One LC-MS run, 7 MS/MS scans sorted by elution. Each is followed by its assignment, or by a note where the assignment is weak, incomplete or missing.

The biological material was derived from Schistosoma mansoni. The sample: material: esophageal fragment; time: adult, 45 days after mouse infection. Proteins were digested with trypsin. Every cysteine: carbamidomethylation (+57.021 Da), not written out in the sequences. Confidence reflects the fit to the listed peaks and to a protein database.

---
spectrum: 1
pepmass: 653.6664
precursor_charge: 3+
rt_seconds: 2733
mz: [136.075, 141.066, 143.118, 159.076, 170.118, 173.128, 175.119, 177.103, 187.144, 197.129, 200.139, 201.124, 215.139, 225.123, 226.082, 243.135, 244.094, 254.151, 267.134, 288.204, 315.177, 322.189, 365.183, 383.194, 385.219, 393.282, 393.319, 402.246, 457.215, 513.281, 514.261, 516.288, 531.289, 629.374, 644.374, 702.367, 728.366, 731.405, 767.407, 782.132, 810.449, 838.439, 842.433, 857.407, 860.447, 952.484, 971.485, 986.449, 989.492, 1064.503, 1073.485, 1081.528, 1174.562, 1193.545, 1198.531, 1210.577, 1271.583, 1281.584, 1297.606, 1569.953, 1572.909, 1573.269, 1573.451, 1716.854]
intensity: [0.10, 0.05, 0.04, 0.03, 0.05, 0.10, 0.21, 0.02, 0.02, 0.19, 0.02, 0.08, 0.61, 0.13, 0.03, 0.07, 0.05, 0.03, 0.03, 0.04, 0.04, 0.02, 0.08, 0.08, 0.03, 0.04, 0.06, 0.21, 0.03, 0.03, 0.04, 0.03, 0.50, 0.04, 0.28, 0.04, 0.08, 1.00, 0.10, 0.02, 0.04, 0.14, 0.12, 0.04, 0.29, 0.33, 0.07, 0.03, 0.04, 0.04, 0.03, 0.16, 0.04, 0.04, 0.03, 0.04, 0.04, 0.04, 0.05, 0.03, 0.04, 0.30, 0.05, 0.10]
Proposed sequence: ELGTIRDANEESLENLR
How sure: almost certain, 99%
Next best: n/a
Elemental formula: C80H135N25O32
Calculated mass: 1957.9705 Da
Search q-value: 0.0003
Annotation: 141.066 int(GT-H2O), 159.076 int(GT), 173.128 int(SL-CO), 175.119 y1, 201.124 int(SL), 215.139 a2, 225.123 b2-H2O, 226.082 int(NE-H2O), 243.135 b2, 244.094 int(NE), 288.204 y2, 383.194 b4-H2O, 385.219 y3-NH3, 402.246 y3, 457.215 int(RDAN), 513.281 y4-H2O, 514.261 y4-NH3, 531.289 y4, 644.374 y5, 731.405 y6, 767.407 b7-H2O, 838.439 b8-H2O, 842.433 y7-H2O, 860.447 y7, 952.484 b9-H2O, 971.485 y8-H2O, 989.492 y8, 1081.528 b10-H2O, 1174.562 y10, 1210.577 b11-H2O, 1271.583 y11-H2O, 1297.606 b12-H2O, 1716.854 y15

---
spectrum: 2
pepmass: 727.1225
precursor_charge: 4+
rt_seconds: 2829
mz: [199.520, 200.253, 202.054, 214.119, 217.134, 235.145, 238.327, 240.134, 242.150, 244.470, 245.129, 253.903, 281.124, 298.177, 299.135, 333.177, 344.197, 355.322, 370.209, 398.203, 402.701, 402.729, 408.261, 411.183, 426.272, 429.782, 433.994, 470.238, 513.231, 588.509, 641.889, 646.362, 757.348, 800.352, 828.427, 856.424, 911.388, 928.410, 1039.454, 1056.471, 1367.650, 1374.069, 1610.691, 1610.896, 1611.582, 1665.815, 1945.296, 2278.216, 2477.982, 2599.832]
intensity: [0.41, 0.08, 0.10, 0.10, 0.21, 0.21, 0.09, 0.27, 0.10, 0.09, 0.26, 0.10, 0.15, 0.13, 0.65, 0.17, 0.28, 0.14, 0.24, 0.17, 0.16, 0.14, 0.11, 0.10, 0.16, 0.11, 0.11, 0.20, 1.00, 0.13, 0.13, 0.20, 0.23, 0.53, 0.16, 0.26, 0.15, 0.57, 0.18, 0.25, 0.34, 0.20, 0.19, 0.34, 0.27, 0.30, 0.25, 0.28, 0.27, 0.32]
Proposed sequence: GSIPSNVDPFVKPISPTIQQSNEHGEK
How sure: about even, 60%
Next best: n/a
Annotation: 240.134 b3-H2O, 281.124 int(PSN-H2O), 298.177 int(SIP), 299.135 int(PSN), 333.177 y3, 344.197 int(PFV), 370.209 int(IQQ), 398.203 int(PSNV), 426.272 int(KPIS), 470.238 y4, 513.231 int(PSNVD), 800.352 y7, 911.388 y8-NH3, 928.410 y8, 1056.471 y9, 1367.650 y12

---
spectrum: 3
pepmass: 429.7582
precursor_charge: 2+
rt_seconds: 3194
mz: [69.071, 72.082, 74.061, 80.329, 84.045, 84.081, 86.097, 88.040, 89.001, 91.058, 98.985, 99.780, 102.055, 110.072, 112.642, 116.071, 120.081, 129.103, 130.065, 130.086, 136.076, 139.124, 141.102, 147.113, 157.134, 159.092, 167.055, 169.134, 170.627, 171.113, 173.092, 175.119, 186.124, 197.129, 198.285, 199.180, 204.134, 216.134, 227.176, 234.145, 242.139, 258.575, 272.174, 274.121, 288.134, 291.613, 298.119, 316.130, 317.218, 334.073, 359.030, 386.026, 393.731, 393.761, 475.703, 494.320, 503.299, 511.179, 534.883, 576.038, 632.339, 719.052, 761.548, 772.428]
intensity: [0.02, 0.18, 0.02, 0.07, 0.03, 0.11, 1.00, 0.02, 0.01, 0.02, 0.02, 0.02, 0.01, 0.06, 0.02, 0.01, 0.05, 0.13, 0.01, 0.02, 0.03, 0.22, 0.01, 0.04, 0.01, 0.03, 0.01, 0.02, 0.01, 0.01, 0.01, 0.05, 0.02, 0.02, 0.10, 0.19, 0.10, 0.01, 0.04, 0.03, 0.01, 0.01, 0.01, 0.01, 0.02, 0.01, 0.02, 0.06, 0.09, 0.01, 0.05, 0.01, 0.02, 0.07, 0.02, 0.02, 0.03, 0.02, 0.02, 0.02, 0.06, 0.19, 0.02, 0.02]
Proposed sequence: LLEWIGK
How sure: almost certain, 99%
Next best: n/a
Elemental formula: C42H67N9O10
Calculated mass: 857.5011 Da
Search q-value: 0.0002
Annotation: 84.045 imm(E-H2O), 84.081 imm(K-NH3), 86.097 imm(L/I), 102.055 imm(E), 129.103 y1-H2O, 130.086 y1-NH3, 147.113 y1, 159.092 imm(W), 171.113 int(IG), 186.124 y2-H2O, 199.180 a2, 204.134 y2, 227.176 b2, 288.134 int(EW-CO), 298.119 int(EW-H2O), 316.130 int(EW), 317.218 y3, 503.299 y4, 632.339 y5

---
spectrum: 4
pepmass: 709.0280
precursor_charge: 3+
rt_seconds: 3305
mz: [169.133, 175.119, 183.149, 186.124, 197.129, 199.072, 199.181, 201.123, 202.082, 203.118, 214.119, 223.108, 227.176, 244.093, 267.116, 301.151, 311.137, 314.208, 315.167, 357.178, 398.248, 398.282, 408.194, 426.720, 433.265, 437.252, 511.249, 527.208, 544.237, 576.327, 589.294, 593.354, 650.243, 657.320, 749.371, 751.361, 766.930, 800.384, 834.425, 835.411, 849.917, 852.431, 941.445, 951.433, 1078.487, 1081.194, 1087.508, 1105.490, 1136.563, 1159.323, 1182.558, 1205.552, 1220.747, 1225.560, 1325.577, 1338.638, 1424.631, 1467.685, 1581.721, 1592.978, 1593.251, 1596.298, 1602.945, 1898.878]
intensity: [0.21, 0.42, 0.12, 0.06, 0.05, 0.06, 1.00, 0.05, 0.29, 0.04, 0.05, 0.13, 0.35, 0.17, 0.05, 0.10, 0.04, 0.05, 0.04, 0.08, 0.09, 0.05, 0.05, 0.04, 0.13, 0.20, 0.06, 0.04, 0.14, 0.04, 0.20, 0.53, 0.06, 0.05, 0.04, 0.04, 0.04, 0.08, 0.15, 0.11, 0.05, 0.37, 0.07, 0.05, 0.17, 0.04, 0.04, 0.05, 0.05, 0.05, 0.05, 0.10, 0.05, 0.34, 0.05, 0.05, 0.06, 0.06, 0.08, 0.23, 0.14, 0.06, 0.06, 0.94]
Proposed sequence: ILSNVNEIFQDSGDRYVR
How sure: highly likely, 90%
Next best: n/a
Elemental formula: C92H145N27O31
Calculated mass: 2124.0600 Da
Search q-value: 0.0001
Annotation: 175.119 y1, 186.124 int(NV-CO), 199.181 a2, 201.123 int(LS), 202.082 int(SN), 214.119 int(NV), 227.176 b2, 244.093 int(NE), 301.151 int(SNV), 314.208 b3, 315.167 int(LSN), 357.178 int(NEI), 426.720 y7++, 437.252 y3, 576.327 y4-NH3, 593.354 y4, 834.425 y7-H2O, 835.411 y7-NH3, 852.431 y7, 941.445 y16-NH3++, 1078.487 y9-NH3, 1225.560 y10-NH3, 1338.638 y11-NH3, 1467.685 y12-NH3, 1581.721 y13-NH3

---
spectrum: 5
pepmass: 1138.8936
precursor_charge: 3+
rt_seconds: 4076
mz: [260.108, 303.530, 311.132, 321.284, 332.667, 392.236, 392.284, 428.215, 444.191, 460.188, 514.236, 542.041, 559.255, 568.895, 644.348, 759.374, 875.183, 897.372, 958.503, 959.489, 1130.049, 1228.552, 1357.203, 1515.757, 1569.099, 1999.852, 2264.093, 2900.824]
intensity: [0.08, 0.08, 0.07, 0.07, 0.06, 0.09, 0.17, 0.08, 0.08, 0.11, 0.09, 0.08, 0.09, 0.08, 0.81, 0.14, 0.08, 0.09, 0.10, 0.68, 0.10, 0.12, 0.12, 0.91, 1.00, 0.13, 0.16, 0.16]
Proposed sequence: MGAEAVLALM(ox)DADRDPNLPSCVISLDGNQAVR
How sure: about even, 60%
Next best: n/a
Annotation: 260.108 b3, 428.215 y8-NH3++, 444.191 int(PSCV), 460.188 b5, 559.255 b6, 644.348 y6, 759.374 y7, 959.489 y9, 1515.757 y14

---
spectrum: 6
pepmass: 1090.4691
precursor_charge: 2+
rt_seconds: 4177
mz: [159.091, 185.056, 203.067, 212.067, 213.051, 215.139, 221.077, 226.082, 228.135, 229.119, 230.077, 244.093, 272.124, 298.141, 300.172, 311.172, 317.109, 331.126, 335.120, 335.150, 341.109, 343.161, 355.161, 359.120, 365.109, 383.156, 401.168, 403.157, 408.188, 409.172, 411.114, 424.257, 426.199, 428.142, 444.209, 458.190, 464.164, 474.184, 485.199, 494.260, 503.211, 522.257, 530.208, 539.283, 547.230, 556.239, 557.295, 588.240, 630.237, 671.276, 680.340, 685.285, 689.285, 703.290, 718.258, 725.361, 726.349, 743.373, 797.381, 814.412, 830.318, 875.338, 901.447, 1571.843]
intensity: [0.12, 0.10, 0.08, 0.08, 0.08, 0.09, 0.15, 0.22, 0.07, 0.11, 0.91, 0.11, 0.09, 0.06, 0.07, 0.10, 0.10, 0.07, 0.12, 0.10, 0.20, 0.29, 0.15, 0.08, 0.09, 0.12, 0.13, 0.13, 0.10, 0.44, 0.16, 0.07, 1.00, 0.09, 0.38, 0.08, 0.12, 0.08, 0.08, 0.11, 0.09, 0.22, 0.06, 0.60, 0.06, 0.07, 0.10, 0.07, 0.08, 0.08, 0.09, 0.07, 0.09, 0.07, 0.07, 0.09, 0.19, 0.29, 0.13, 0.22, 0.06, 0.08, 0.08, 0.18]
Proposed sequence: DNLTLWASDQTAEGDVENDS
How sure: almost certain, 99%
Next best: n/a
Elemental formula: C89H134N24O40
Calculated mass: 2178.9189 Da
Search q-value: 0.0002
Annotation: 159.091 imm(W), 203.067 y2-H2O, 212.067 b2-H2O, 213.051 b2-NH3, 215.139 int(LT), 221.077 y2, 228.135 int(NL), 229.119 int(VE), 230.077 b2, 244.093 int(DQ), 272.124 int(GDV), 300.172 int(LW), 317.109 y3-H2O, 331.126 int(SDQ), 335.120 y3, 341.109 int(END-H2O), 343.161 b3, 359.120 int(END), 401.168 int(EGDV), 426.199 b4-H2O, 444.209 b4, 458.190 int(DVEN), 464.164 y4, 539.283 b5-H2O, 557.295 b5, 718.258 y7-NH3, 725.361 b6-H2O, 726.349 b6-NH3, 743.373 b6, 797.381 b7-NH3, 814.412 b7, 901.447 b8

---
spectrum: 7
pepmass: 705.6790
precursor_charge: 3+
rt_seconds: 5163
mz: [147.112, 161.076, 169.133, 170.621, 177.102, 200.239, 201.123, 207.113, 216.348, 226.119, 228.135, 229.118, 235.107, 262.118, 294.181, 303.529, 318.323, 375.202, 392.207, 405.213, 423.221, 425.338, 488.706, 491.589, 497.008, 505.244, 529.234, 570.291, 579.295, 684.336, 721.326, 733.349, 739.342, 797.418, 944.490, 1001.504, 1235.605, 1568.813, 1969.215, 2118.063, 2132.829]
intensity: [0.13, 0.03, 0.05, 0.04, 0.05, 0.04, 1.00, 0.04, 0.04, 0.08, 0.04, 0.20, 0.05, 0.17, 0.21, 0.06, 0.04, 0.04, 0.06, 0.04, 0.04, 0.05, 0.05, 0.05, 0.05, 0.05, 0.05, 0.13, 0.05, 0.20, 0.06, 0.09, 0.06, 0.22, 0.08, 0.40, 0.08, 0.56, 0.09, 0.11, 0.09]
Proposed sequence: DIFDKNFSFGFLNFEFK
How sure: almost certain, 99%
Next best: n/a
Elemental formula: C104H139N21O27
Calculated mass: 2114.0149 Da
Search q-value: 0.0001
Annotation: 147.112 y1, 201.123 a2, 207.113 int(FS-CO), 228.135 int(LN), 229.118 b2, 235.107 int(FS), 262.118 int(NF), 294.181 y2, 375.202 int(FLN), 405.213 y3-H2O, 423.221 y3, 570.291 y4, 684.336 y5, 733.349 b6, 797.418 y6, 944.490 y7, 1001.504 y8, 1235.605 y10